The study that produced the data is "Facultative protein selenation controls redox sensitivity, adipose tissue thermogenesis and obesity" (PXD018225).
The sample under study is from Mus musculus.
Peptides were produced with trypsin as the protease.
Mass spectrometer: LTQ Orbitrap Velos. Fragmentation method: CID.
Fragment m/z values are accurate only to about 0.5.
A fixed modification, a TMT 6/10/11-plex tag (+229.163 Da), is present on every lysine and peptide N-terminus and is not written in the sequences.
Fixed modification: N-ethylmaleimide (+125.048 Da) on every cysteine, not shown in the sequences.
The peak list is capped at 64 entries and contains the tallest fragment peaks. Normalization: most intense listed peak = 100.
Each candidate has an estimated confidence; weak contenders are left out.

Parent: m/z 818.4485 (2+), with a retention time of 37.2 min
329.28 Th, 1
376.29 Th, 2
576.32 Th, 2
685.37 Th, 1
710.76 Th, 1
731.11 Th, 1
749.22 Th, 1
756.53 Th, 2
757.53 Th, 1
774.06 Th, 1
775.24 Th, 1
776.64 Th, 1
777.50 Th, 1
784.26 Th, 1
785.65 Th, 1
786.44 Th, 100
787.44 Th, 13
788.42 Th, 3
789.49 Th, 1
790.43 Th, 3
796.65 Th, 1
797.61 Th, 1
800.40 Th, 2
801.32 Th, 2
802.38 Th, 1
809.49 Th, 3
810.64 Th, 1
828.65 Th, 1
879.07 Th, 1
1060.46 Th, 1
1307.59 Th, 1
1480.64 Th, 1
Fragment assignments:
376.29,y1
809.49,precursor-H2O++
Proposed peptide: VCGAVM[+15.9949]ETVK, probability 90%
Theoretical neutral mass: 1634.8777 Da; Observed mass: 1634.882 Da; Order taken from the database: V1-V9